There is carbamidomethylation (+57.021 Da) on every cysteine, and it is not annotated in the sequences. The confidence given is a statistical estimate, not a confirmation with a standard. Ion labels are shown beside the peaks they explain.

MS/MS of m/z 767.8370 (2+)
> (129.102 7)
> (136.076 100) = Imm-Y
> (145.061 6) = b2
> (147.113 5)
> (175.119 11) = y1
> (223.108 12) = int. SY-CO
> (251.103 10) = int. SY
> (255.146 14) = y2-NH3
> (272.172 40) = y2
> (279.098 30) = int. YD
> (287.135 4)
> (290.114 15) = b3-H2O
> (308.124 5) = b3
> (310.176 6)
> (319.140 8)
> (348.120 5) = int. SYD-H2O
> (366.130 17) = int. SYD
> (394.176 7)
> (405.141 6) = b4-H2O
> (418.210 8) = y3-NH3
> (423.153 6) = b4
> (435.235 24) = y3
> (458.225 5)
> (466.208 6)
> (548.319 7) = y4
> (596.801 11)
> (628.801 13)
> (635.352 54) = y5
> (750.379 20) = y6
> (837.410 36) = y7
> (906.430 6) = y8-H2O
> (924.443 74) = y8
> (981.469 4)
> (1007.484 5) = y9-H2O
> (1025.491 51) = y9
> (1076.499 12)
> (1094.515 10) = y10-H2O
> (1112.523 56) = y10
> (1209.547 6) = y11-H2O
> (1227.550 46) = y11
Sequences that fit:
1. GSYDSTSSDSLYPR (prob. 99%)
Mass error: +0.7 ppm; Backbone bonds with an ion: 12 of 13; Protein: Linker for activation of T-cells family member 1 (LAT, O43561); Organism: Homo sapiens; Observed mass: 1533.659 Da

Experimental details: The sample was taken from Homo sapiens. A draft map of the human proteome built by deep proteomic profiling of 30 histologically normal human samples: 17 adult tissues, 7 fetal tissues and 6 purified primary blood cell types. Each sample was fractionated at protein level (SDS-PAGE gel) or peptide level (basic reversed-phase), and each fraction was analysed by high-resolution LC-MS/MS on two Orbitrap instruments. Sample details: clinical group: histologically normal; time: adult; material: CD4+ T cells; extract: basic reversed-phase peptide fractionation; method: basic reversed-phase fractionation, LTQ Orbitrap Elite; fraction: 23. Fragmented by HCD.